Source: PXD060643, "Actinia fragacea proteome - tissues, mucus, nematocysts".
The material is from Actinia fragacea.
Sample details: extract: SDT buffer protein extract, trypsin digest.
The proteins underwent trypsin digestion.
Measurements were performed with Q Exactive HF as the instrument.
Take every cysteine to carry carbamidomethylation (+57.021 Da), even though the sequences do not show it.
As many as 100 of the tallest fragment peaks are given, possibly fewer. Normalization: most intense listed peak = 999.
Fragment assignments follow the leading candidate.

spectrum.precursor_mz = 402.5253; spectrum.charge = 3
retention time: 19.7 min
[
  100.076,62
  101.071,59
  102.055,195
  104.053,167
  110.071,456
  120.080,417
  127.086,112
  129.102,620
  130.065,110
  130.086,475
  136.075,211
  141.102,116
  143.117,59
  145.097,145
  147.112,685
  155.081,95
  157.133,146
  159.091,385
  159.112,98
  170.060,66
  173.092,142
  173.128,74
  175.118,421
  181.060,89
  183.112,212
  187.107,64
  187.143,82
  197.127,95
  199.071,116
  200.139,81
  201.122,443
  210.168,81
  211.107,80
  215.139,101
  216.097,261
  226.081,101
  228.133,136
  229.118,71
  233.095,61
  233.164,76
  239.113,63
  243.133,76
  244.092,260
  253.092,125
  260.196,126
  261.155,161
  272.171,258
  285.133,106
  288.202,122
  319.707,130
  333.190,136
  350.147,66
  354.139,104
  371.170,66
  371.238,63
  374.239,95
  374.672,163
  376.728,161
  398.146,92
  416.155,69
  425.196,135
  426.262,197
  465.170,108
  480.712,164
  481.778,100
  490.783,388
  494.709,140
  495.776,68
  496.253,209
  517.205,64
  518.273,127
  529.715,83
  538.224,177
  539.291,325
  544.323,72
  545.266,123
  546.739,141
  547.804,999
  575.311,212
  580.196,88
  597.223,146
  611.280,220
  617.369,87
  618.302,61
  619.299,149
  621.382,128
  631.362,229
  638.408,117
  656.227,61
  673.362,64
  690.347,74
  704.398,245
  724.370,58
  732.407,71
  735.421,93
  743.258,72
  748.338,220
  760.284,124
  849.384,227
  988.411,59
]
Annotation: y1 147.112 | y2 333.190 | y3 496.253 | y4 611.280 | y5 748.338 | y5^2 374.672 | y6 849.384 | y6^2 425.196 | y8^2 546.739 | b2 228.133 | y1-H2O 129.102 | y1-NH3 130.086 | y7-H2O^2 480.712 | y8-NH3^2 538.224 | b2-NH3 211.107 | a2 200.139 | internal THD 354.139 | internal HDY 416.155 | internal THDY 517.205 | Imm-E 102.055 | Imm-H 110.071 | Imm-Y 136.075 | Imm-W 159.091
Peptide matches:
#1 INETHDYWK - 99%
PTMs: none; Mass error: +2.3 ppm; Bonds covered: 8 of 8; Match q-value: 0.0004; Measured neutral mass: 1204.554 Da; Stretches of unproven order: none